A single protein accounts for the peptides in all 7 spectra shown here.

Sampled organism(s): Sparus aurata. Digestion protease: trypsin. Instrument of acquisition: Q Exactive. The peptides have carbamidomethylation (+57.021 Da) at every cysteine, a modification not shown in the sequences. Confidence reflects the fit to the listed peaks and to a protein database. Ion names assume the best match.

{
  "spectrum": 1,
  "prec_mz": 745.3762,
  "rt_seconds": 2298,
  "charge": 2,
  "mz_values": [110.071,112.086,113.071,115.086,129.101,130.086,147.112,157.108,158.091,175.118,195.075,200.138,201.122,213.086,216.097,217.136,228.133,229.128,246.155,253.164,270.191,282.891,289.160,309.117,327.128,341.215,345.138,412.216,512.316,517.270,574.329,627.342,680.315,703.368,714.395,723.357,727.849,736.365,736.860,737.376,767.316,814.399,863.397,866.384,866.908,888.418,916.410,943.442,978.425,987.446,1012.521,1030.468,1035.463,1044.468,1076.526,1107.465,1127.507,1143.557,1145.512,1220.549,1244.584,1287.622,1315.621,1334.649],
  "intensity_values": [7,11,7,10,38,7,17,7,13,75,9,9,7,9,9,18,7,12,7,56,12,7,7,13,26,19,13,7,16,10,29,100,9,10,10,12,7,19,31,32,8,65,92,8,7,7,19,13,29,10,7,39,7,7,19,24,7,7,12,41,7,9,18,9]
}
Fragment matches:
- 175.118: y1 +R
- 246.155: y2 +A
- 574.329: y6
- 703.368: y7 +E
- 863.397: y8 +C
- 978.425: y9 +D
- 1107.465: y10 +E
- 1220.549: y11 +I
- 270.191: b2 +LR
- 512.316: b4 +IE
- 627.342: b5 +D
- 916.410: b7 +CE
- 987.446: b8 +A
- 1044.468: b9 +G
- 1145.512: b10 +T
- 1244.584: b11 +V
- 1315.621: b12 +A
- 157.108: y1-18
- 158.091: y1-17
- 229.128: y2-17
- 680.315: y12-17^2
- 253.164: b2-17
- 1127.507: b10-18
- 888.418: a7
- 1287.622: a12
- 736.365: parent-18^2
- 736.860: parent-17^2
- 201.122: internal-TV
- 112.086: Imm-R-17
Suggested sequence: LRIEDCEAGTVAR
ID confidence: 99%

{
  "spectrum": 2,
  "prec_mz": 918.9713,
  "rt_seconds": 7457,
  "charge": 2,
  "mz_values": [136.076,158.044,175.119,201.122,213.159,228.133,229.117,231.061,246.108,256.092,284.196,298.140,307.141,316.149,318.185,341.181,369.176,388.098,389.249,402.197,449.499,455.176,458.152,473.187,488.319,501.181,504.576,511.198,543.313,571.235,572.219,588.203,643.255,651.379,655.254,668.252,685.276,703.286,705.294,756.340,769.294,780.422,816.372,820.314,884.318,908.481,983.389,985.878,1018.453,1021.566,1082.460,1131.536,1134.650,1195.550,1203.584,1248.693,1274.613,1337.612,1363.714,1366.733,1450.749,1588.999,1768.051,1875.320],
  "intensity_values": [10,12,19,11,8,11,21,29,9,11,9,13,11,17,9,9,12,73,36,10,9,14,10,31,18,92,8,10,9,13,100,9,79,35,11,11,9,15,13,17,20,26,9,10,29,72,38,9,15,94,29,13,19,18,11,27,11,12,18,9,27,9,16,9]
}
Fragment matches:
- 175.119: y1 +R
- 389.249: y3 +TL
- 488.319: y4 +V
- 651.379: y5 +Y
- 780.422: y6 +E
- 908.481: y7 +Q
- 1021.566: y8 +I
- 1134.650: y9 +I
- 1248.693: y10 +N
- 1363.714: y11 +D
- 1450.749: y12 +S
- 229.117: b2 +LD
- 316.149: b3 +S
- 703.286: b7
- 816.372: b8 +I
- 298.140: b3-18
- 369.176: b4-18
- 571.235: b6-18
- 685.276: b7-18
- 201.122: a2
- 246.108: internal-SAS
- 136.076: Imm-Y
Suggested sequence: LDSASDNIIQEYVTLR
ID confidence: 99%

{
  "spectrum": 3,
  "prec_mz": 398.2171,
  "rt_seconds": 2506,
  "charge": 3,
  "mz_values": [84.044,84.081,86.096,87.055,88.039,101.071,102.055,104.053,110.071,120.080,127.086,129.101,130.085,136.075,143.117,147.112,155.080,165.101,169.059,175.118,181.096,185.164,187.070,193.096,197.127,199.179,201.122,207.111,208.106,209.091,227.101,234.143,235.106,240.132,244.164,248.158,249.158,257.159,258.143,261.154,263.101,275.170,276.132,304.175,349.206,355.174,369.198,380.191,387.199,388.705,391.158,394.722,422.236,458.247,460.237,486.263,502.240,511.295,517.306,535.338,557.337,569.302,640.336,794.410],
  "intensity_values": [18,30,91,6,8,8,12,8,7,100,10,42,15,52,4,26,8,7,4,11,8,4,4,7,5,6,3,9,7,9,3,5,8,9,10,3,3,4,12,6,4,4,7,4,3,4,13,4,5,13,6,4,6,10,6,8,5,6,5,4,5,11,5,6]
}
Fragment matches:
- 147.112: y1 +K
- 261.154: y2 +N
- 511.295: y4 +LH
- 640.336: y5 +E
- 369.198: y6^2 +P
- 794.410: y7 +G
- 187.070: b2 +EG
- 129.101: y1-18
- 130.085: y1-17
- 388.705: y7-18^2
- 169.059: b2-18
- 102.055: a1
- 258.143: a3
- 380.191: internal-ELH
- 84.044: Imm-E-18
- 84.081: Imm-K-17
- 86.096: Imm-L/I
- 87.055: Imm-N
- 110.071: Imm-H
Suggested sequence: EGVIGPELHNK
ID confidence: 99%

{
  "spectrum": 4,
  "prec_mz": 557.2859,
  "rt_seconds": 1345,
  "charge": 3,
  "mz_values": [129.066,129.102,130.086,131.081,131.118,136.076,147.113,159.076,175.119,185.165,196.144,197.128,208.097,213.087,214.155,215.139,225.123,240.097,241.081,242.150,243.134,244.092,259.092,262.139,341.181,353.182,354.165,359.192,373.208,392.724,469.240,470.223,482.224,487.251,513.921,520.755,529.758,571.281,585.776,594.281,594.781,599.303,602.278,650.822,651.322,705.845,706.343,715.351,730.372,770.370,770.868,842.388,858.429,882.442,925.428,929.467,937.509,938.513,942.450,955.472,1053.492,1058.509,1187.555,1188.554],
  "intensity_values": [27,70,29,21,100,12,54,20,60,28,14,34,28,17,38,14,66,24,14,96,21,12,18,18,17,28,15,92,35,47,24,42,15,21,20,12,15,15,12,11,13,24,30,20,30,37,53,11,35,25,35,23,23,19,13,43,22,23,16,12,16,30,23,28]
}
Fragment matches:
- 147.113: y1 +K
- 262.139: y2 +D
- 359.192: y3 +P
- 487.251: y4 +Q
- 602.278: y5 +D
- 730.372: y6 +K
- 858.429: y7 +Q
- 929.467: y8 +A
- 1058.509: y9 +E
- 529.758: y9^2
- 1187.555: y10 +E
- 594.281: y10^2
- 650.822: y11^2 +L
- 242.150: b2 +LQ
- 129.102: y1-18
- 130.086: y1-17
- 341.181: y3-18
- 469.240: y4-18
- 470.223: y4-17
- 520.755: y9-18^2
- 705.845: y12-18^2
- 706.343: y12-17^2
- 770.370: y13-17^2
- 225.123: b2-17
- 353.182: b3-17
- 214.155: a2
- 213.087: internal-PD
- 215.139: internal-LE-28
- 241.081: internal-EE-18
- 243.134: internal-LE
- 244.092: internal-DQ
- 259.092: internal-EE
- 594.781: y10^2 iso1
- 651.322: y11^2 iso1
- 770.868: y13-17^2 iso1
- 1188.554: y10 iso1
Suggested sequence: LQQLEEAQKDQPDK
ID confidence: 99%

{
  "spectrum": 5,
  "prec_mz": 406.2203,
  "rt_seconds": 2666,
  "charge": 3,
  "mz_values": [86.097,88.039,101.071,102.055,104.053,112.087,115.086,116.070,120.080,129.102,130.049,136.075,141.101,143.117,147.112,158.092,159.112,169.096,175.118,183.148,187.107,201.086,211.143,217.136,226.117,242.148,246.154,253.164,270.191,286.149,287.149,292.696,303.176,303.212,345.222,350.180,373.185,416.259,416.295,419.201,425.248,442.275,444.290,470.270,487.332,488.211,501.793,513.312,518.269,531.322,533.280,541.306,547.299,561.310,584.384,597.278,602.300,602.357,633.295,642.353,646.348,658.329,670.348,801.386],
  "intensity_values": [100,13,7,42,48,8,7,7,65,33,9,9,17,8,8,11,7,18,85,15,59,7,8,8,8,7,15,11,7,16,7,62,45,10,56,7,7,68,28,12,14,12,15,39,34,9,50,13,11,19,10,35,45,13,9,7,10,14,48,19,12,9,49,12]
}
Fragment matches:
- 175.118: y1 +R
- 303.176: y2 +Q
- 416.259: y3 +L
- 547.299: y4 +M
- 270.191: b2 +LR
- 470.270: b4 +AE
- 541.306: b5 +A
- 670.348: b6 +E
- 801.386: b7 +M
- 158.092: y1-17
- 286.149: y2-17
- 658.329: y5-18
- 253.164: b2-17
- 442.275: a4
- 513.312: a5
- 642.353: a6
- 373.185: internal-MLQ
- 86.097: Imm-L/I
- 101.071: Imm-Q
- 102.055: Imm-E
- 104.053: Imm-M
- 112.087: Imm-R-17
Suggested sequence: LRAEAEMLQR
ID confidence: 99%
Another precursor seems to contribute: DVFRDPALKR (3+, m/z 406.23): y2 303.212, y3 416.295, y4 487.332, b4 518.269, y5 584.384, b5 633.295

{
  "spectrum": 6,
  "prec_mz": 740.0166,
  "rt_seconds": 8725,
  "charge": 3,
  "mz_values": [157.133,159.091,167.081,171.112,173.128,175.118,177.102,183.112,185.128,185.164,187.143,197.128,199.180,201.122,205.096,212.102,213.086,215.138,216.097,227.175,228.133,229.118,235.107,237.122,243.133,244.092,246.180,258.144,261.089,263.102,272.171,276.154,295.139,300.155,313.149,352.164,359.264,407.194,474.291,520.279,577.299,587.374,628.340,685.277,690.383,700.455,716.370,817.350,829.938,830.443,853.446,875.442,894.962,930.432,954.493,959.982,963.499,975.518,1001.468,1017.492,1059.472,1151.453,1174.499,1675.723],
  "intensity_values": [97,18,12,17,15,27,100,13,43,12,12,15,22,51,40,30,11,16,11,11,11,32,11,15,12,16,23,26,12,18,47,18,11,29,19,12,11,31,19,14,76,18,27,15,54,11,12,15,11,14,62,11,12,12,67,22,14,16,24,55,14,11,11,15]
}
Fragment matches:
- 276.154: y2 +EK
- 407.194: y3 +M
- 520.279: y4 +L
- 577.299: y5 +G
- 690.383: y6 +L
- 853.446: y7 +Y
- 954.493: y8 +T
- 205.096: b2 +GF
- 352.164: b3 +F
- 1151.453: b10
- 258.144: y2-18
- 177.102: a2
- 295.139: internal-PNT-18
- 313.149: internal-PNT
- 685.277: internal-PNTEEN
Suggested sequence: GFFDPNTEENLTYLGLMEK
ID confidence: 99%
Another precursor seems to contribute: ALDMELRGDIEDCLIDIVK (3+, m/z 740.04): b2 185.128, y2 246.180, b3 300.155, y3 359.264, y4 474.291, y5 587.374, y6 700.455, y8 975.518, b9 1001.468

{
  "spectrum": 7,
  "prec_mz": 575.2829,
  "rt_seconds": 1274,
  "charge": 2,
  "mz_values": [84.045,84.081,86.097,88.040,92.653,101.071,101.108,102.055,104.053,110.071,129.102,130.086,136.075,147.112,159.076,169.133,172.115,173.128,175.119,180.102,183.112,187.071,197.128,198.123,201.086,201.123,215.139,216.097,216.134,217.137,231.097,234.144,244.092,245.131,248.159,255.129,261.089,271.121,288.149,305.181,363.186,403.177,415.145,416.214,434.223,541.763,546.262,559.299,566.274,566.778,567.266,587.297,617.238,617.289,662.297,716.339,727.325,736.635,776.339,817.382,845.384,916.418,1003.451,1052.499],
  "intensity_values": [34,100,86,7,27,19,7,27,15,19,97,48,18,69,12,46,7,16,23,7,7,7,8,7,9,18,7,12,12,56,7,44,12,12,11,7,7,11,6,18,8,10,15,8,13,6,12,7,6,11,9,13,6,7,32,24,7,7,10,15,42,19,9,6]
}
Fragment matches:
- 147.112: y1 +K
- 234.144: y2 +S
- 305.181: y3 +A
- 434.223: y4 +E
- 288.149: b2 +MR
- 403.177: b3 +D
- 587.297: b5 +LA
- 716.339: b6 +E
- 845.384: b7 +E
- 916.418: b8 +A
- 1003.451: b9 +S
- 129.102: y1-18
- 130.086: y1-17
- 216.134: y2-18
- 416.214: y4-18
- 271.121: b2-17
- 559.299: a5
- 817.382: a7
- 566.274: parent-18^2
- 84.045: Imm-E-18
- 84.081: Imm-K-17
- 86.097: Imm-L/I
- 88.040: Imm-D
- 101.108: Imm-K
- 102.055: Imm-E
- 104.053: Imm-M
Suggested sequence: MRDLAEEASK
ID confidence: 99%

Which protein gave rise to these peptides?
Plectin b (LOC115567390, A0A671WSJ2).